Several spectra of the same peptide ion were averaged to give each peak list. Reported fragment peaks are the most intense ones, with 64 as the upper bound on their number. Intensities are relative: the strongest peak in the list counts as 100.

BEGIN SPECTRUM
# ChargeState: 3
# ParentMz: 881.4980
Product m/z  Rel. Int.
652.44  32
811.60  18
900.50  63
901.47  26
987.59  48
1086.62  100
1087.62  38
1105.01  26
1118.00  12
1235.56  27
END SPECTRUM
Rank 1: (itraq8)-LPIIFVVENNLWAIGM(ox)SHLR
Assignment confidence: 55%
Fragment matches:
900.50,y8
987.59,b6
811.60,y7-18
1086.62,y9 or b7
901.47,y8 M+1

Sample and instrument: The biological material was derived from Arabidopsis thaliana. Which fragmentation method? CID. Fragments were measured at unit resolution, so match them within 0.5 m/z.